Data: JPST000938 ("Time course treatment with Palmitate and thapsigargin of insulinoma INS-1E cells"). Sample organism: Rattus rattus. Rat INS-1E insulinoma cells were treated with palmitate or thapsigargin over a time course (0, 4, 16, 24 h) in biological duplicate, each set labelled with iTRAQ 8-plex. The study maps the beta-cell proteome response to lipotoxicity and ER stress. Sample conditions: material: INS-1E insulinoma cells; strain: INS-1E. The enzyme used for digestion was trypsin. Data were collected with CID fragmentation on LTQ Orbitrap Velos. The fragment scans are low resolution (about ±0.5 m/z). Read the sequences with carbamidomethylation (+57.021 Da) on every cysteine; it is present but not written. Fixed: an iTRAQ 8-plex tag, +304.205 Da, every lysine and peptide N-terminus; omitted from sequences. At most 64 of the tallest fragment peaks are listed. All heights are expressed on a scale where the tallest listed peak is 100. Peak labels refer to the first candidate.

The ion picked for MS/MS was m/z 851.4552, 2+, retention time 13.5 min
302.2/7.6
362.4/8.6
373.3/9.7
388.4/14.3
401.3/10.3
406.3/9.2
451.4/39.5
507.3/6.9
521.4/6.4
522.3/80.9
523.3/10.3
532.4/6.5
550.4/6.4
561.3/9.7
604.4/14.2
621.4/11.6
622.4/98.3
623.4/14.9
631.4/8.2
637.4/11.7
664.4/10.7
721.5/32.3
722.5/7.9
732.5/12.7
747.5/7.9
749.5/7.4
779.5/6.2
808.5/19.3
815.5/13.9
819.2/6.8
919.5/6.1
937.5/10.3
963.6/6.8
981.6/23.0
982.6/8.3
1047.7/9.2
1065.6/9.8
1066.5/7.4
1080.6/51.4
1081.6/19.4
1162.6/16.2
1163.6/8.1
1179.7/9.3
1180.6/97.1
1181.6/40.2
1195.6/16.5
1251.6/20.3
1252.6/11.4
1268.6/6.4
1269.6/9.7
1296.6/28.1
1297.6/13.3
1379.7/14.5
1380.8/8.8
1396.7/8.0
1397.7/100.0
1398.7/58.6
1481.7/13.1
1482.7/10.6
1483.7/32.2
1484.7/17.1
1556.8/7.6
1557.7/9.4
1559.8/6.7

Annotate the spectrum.
451.4 [y1]; 522.3 [y2]; 637.4 [y3]; 981.6 [y6]; 1080.6 [y7]; 1195.6 [y8]; 1296.6 [y9]; 406.3 [b1]; 507.3 [b2]; 622.4 [b3]; 721.5 [b4]; 937.5 [b6]; 1065.6 [b7]; 1180.6 [b8]; 1251.6 [b9]; 747.5 [y4-H2O]; 963.6 [y6-H2O]; 604.4 [b3-H2O]; 919.5 [b6-H2O]; 1162.6 [b8-H2O]; 523.3 [y2 13C]; 623.4 [b3 13C]; 722.5 [b4 13C]; 982.6 [y6 13C]; 1066.5 [b7 13C]; 1081.6 [y7 13C]; 1163.6 [b8-H2O 13C]; 1181.6 [b8 13C]; 1252.6 [b9 13C]; 1297.6 [y9 13C]

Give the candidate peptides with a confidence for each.
TTDVESQDAK (99%)

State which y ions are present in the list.
y1, y2, y3, y6, y7, y8 and y9.

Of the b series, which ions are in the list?
b1, b2, b3, b4, b6, b7, b8 and b9.

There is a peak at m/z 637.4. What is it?
The ion observed at m/z 637.4 is y3. It represents the last 3 residues (DAK), charge 1+.